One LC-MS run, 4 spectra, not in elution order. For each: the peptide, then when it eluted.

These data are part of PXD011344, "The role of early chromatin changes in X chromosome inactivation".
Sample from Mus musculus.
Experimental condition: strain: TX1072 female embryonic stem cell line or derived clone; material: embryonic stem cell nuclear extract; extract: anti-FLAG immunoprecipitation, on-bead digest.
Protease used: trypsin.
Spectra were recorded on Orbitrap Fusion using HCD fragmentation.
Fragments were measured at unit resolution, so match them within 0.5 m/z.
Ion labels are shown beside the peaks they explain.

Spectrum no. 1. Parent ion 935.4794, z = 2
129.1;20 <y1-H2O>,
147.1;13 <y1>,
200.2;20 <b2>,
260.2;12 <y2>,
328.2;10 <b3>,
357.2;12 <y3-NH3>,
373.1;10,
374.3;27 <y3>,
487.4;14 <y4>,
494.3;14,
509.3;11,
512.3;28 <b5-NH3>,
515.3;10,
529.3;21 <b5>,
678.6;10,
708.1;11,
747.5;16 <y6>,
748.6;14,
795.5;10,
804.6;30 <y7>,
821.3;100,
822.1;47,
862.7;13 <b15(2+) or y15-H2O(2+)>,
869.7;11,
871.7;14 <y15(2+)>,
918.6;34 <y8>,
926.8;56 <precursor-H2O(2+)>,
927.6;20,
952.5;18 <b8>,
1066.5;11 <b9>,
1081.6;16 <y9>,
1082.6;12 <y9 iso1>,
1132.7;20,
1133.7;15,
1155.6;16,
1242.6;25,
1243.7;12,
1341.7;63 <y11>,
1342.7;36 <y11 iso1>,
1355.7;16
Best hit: KAQSNPYYNGPYLNLK
P(correct): 99%
Lower-ranked matches: n/a
tR = 38.9 min

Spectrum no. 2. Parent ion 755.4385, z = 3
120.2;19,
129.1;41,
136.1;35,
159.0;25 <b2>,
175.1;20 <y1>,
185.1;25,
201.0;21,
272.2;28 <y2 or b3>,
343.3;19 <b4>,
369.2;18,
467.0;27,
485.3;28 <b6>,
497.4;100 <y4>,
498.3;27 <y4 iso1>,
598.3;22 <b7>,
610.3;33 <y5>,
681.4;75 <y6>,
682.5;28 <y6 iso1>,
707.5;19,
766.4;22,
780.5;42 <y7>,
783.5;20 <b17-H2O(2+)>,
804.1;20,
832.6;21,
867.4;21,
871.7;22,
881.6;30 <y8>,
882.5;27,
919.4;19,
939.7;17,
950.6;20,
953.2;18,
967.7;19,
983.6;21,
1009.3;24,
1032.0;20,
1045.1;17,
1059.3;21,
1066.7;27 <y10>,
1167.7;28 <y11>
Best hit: SALAAAILATTLTGQTVAIPQPR
P(correct): 99%
Lower-ranked matches: n/a
tR = 104.7 min

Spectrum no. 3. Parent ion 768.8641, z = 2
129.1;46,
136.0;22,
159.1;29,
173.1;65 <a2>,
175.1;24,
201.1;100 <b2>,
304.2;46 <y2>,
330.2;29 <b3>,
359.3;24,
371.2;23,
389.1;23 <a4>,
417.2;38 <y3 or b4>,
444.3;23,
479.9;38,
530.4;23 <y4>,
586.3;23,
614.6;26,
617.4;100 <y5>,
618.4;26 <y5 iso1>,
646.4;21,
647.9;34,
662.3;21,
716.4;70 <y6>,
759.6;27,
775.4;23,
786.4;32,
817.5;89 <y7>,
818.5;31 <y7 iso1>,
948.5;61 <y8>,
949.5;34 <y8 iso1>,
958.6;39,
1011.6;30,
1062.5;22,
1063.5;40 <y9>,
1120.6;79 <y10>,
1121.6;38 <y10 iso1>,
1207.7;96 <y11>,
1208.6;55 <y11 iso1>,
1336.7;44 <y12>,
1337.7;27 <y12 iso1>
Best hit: AEESGDMTVSLIRE
P(correct): 99%
Lower-ranked matches: n/a
tR = 50.2 min

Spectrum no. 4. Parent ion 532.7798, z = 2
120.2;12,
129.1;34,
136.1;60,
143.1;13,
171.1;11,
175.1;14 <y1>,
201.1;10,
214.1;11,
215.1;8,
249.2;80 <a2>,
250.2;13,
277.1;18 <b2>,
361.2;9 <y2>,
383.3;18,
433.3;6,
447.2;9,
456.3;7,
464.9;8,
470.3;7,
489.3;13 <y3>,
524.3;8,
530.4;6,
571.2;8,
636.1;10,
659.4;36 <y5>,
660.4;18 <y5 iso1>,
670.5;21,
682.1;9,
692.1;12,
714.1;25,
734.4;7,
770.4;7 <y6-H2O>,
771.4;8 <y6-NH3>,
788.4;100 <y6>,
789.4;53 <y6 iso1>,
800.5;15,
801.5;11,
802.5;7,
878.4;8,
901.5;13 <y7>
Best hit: YIEGLQWR
P(correct): 99%
Lower-ranked matches: n/a
tR = 47.0 min